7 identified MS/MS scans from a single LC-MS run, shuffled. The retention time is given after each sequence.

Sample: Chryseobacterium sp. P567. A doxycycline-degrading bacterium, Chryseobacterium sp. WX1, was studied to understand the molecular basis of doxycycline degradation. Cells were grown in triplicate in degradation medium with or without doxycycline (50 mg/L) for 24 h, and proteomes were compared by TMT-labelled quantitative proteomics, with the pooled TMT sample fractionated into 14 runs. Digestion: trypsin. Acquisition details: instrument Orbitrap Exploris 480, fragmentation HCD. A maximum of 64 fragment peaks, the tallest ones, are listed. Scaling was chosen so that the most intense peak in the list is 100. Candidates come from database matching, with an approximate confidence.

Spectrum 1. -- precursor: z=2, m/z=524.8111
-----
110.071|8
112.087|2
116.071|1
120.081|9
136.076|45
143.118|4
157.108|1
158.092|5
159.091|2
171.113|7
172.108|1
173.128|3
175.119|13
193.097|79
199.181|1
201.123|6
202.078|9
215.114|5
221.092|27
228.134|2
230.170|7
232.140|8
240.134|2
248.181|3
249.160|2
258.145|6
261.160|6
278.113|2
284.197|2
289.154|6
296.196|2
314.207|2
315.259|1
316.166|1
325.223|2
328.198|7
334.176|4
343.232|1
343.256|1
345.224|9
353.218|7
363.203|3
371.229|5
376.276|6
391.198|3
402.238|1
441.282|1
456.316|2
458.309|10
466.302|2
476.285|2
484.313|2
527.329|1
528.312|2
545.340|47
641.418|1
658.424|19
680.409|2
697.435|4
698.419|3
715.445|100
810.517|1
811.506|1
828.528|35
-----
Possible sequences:
1. GYLGLSLLGR, 99%
Fragment assignments:
112.087 → Imm-R-NH3
136.076 → Imm-Y
143.118 → internal LG-CO
157.108 → y1-H2O
158.092 → y1-NH3
171.113 → internal LG
173.128 → internal LS-CO
175.119 → y1
193.097 → a2
201.123 → internal LS
215.114 → y2-NH3
221.092 → b2
232.140 → y2
240.134 → internal GLS-H2O
258.145 → internal GLS
284.197 → internal LGL
296.196 → internal LSL-H2O
314.207 → internal LSL
316.166 → b3-H2O
328.198 → y3-NH3
334.176 → b3
345.224 → y3
363.203 → a4
371.229 → internal LGLS
391.198 → b4
441.282 → y4-NH3
458.309 → y4
527.329 → y5-H2O
528.312 → y5-NH3
545.340 → y5
658.424 → y6
697.435 → y7-H2O
698.419 → y7-NH3
715.445 → y7
810.517 → y8-H2O
811.506 → y8-NH3
828.528 → y8
tR = 35.9 min

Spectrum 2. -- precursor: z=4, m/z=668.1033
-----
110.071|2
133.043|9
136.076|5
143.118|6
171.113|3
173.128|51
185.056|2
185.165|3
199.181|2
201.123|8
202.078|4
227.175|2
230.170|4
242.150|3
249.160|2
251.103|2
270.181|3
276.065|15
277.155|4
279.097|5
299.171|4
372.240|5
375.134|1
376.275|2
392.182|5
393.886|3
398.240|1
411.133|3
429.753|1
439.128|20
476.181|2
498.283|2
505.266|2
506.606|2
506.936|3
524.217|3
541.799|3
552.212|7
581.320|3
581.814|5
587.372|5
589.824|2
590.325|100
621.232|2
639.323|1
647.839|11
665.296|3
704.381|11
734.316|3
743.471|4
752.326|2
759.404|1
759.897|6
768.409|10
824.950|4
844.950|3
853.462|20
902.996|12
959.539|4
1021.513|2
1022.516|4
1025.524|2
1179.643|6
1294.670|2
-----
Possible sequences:
1. TVC(cam)DYLIVGLQIDPSHDRPNK(tmt), 99%
Fragment assignments:
110.071 → Imm-H
133.043 → Imm-C(cam)
136.076 → Imm-Y
143.118 → internal GL-CO
171.113 → internal GL
173.128 → a2
199.181 → internal LI-CO
201.123 → b2
227.175 → internal LI
230.170 → tag ion
242.150 → internal LQ
249.160 → internal YL-CO
251.103 → internal DY-CO
270.181 → internal IVG
276.065 → internal C(cam)D
277.155 → internal YL
279.097 → internal DY
299.171 → internal GLQ
372.240 → y4 2+
375.134 → internal VC(cam)D
376.275 → y1
392.182 → internal DYL
393.886 → y8 3+
398.240 → internal VGLQ
429.753 → y5 2+
439.128 → internal C(cam)DY
476.181 → b4
498.283 → y6 2+
505.266 → internal DYLI
541.799 → y7 2+
552.212 → internal C(cam)DYL
581.320 → y8-H2O 2+
581.814 → y8-NH3 2+
587.372 → y3
590.325 → y8 2+
621.232 → b5-H2O
639.323 → y9-NH3 2+
647.839 → y9 2+
704.381 → y10 2+
734.316 → b6-H2O
743.471 → y4
752.326 → b6
759.404 → y11-H2O 2+
759.897 → y11-NH3 2+
768.409 → y11 2+
824.950 → y12 2+
844.950 → y13-NH3 2+
853.462 → y13 2+
902.996 → y14 2+
959.539 → y15 2+
1179.643 → y8
1294.670 → y9
tR = 35.7 min

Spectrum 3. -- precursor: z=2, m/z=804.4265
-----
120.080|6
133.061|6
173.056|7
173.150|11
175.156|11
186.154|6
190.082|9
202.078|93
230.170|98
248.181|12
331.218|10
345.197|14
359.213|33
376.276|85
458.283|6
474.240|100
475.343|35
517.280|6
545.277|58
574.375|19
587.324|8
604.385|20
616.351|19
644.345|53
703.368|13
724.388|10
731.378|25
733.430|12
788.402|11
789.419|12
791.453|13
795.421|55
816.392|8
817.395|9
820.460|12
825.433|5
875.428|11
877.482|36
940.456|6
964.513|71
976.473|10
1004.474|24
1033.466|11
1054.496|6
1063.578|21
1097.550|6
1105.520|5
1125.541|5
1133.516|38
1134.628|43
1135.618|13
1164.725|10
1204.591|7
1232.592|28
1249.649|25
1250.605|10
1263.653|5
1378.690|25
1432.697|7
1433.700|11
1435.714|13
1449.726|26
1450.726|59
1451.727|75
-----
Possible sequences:
1. (tmt)-EN(deam)AVSGSEEVK(tmt), 99%
Fragment assignments:
230.170 → tag ion
331.218 → a1
359.213 → b1
376.276 → y1
474.240 → b2
475.343 → y2
517.280 → a3
545.277 → b3
604.385 → y3
616.351 → a4
644.345 → b4
731.378 → b5
733.430 → y4
788.402 → b6
795.421 → parent-H2O 2+
820.460 → y5
875.428 → b7
877.482 → y6
964.513 → y7
976.473 → a8
1004.474 → b8
1063.578 → y8
1105.520 → a9
1133.516 → b9
1134.628 → y9
1204.591 → a10
1232.592 → b10
1249.649 → y10
tR = 18.0 min

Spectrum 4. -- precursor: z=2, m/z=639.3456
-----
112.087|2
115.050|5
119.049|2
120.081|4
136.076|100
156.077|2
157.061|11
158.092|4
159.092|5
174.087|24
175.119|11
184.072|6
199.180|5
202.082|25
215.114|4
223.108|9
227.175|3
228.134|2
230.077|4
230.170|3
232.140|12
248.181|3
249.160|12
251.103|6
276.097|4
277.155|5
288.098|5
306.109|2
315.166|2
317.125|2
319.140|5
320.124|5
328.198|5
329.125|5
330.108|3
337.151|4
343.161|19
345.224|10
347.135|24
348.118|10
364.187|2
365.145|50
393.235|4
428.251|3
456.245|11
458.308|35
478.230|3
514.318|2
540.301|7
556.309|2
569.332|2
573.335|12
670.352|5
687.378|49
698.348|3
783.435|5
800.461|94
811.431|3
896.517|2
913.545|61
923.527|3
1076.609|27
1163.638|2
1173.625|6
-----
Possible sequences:
1. NSYIINDILGR, 99%
Fragment assignments:
112.087 → Imm-R-NH3
136.076 → Imm-Y
158.092 → y1-NH3
174.087 → a2
175.119 → y1
184.072 → b2-H2O
199.180 → internal II-CO
202.082 → b2
215.114 → y2-NH3
223.108 → internal SY-CO
227.175 → internal II
228.134 → internal IN
230.077 → internal ND
232.140 → y2
249.160 → internal YI-CO
251.103 → internal SY
277.155 → internal YI
328.198 → y3-NH3
337.151 → a3
343.161 → internal IND
345.224 → y3
347.135 → b3-H2O
348.118 → b3-NH3
364.187 → internal SYI
365.145 → b3
456.245 → internal IIND
458.308 → y4
478.230 → b4
556.309 → y5-NH3
573.335 → y5
670.352 → y6-NH3
687.378 → y6
783.435 → y7-NH3
800.461 → y7
896.517 → y8-NH3
913.545 → y8
1076.609 → y9
1163.638 → y10
tR = 35.0 min

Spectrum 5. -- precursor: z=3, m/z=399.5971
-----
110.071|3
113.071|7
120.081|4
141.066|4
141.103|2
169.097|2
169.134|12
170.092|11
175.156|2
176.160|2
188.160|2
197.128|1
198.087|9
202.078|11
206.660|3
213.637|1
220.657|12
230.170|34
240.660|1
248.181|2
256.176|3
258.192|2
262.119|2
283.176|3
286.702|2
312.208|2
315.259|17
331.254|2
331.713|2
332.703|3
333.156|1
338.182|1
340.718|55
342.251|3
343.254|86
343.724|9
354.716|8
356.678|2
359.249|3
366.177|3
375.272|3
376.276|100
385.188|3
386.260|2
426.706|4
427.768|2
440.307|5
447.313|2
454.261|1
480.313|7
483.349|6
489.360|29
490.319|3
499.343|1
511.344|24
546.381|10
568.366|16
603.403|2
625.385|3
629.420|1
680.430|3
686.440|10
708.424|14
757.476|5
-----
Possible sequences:
1. (tmt)-IPAGT(-h2o)GLK(tmt), 90%
Fragment assignments:
113.071 → internal GT(-h2o)-CO
141.066 → internal GT(-h2o)
141.103 → internal PA-CO
169.097 → internal PA
198.087 → internal GT(-h2o)G
230.170 → tag ion
315.259 → a1
343.254 → b1
343.724 → y5 2+
359.249 → y1-NH3
366.177 → internal PAGT(-h2o)G
376.276 → y1
427.768 → y7 2+
440.307 → b2
483.349 → a3
489.360 → y2
511.344 → b3
546.381 → y3
568.366 → b4
629.420 → y4
680.430 → a6
686.440 → y5
708.424 → b6
757.476 → y6
tR = 26.7 min

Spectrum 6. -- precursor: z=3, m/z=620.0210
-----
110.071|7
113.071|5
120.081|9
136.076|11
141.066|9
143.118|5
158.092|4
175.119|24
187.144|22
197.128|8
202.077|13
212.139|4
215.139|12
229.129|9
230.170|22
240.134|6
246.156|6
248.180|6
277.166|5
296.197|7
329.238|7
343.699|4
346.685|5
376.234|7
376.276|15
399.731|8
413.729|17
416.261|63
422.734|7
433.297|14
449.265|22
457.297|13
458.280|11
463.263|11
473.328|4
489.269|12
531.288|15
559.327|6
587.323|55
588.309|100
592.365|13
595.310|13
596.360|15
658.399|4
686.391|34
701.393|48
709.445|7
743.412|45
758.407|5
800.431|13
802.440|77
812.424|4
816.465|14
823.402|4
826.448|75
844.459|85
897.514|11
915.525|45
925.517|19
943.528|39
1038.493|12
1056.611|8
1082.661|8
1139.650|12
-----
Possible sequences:
1. (tmt)-VEEVGTVLTIGDGIAR, 99%
Fragment assignments:
158.092 → y1-NH3
175.119 → y1
187.144 → internal LT-CO
197.128 → internal LT-H2O
215.139 → internal LT
229.129 → y2-NH3
230.170 → tag ion
246.156 → y2
329.238 → b1
416.261 → y4
449.265 → y9-H2O 2+
458.280 → b2
531.288 → y5
559.327 → a3
587.323 → b3
588.309 → y6
658.399 → a4
686.391 → b4
701.393 → y7
743.412 → b5
802.440 → y8
816.465 → a6
826.448 → b6-H2O
844.459 → b6
897.514 → y9-H2O
915.525 → y9
925.517 → b7-H2O
943.528 → b7
1056.611 → b8
1139.650 → b9-H2O
tR = 38.3 min

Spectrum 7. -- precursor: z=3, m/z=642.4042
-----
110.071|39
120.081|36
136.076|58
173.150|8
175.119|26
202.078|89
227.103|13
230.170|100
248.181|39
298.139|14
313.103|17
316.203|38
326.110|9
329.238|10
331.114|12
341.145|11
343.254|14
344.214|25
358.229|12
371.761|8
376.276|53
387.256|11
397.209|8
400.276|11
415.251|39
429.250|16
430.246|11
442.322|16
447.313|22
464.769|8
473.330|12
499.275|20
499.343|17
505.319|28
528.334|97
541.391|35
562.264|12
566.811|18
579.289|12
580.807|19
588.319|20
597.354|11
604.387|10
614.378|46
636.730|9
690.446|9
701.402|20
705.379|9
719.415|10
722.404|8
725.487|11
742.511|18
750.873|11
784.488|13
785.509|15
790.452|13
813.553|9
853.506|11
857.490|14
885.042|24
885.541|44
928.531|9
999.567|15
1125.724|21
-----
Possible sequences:
1. (tmt)-QTEIVGAALAPLK(tmt)R, 99%
Fragment assignments:
175.119 → y1
230.170 → tag ion
358.229 → b1
371.761 → y4 2+
499.343 → y7 2+
588.319 → b3
604.387 → y10-NH3 2+
636.730 → parent-NH3 3+
701.402 → b4
725.487 → y4-NH3
742.511 → y4
784.488 → y13 2+
813.553 → y5
857.490 → b6
928.531 → b7
999.567 → b8
1125.724 → y9
tR = 33.8 min